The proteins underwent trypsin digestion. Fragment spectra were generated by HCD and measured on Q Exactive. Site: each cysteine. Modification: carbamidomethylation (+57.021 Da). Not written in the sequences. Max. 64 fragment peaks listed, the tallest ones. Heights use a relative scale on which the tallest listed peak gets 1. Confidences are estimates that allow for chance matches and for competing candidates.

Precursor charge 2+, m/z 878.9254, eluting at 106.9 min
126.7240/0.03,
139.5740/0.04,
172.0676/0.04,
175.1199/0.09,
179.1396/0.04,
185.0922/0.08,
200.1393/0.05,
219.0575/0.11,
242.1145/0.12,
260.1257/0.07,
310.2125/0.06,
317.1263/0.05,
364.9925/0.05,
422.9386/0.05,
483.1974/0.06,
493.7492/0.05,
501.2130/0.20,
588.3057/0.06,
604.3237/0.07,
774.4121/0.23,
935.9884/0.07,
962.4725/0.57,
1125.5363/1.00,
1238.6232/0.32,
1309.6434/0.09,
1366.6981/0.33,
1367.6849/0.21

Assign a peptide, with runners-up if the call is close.
TTGMGAIYGMAQATIDR (confidence 99%)

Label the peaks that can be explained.
175.1199 (y1), 185.0922 (b2-H2O), 242.1145 (b3-H2O), 260.1257 (b3), 317.1263 (internal GMGA), 501.2130 (b6-H2O), 774.4121 (y7), 962.4725 (y9), 1125.5363 (y10), 1238.6232 (y11), 1309.6434 (y12), 1366.6981 (y13)

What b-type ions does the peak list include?
b3.